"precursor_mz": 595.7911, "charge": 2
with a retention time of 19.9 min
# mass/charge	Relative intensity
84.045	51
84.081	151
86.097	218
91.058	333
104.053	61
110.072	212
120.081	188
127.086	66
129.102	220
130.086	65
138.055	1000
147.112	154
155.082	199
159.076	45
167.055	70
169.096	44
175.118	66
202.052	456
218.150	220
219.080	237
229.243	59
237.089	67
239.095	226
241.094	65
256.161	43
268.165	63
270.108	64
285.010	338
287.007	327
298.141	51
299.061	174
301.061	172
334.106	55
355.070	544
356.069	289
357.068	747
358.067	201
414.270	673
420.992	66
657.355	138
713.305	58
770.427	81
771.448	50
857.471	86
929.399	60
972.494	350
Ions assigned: y1+ at 147.112, y2+ at 218.150, y4+ at 414.270, y6+ at 657.355, y8+ at 857.471, y9+ at 972.494, b2+ at 219.080, b3+ at 334.106, y1-H2O+ at 129.102, y1-NH3+ at 130.086, b2-CH4SO+ at 155.082, b3-CH4SO+ at 270.108, b7-CH4SO+ at 713.305, internal PVA at 268.165, imm. Q-NH3 at 84.045, imm. K-NH3 at 84.081, imm. L/I at 86.097, imm. M at 104.053
Sequence: AM(ox)DSLQDPVAK 0.99
Error: +2.3 ppm | Precursor neutral mass: 1189.568 Da | Cleavage: one end was not made by the enzyme

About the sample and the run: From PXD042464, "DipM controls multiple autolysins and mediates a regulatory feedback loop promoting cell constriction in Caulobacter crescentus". Species of origin: Caulobacter vibrioides. Experimental condition: strain: NA1000 derivative; material: cells; extract: anti-FLAG co-immunoprecipitation after formaldehyde crosslinking. Peptides were generated by digestion with trypsin. The instrument in this experiment was Q Exactive Plus; ions were fragmented by HCD.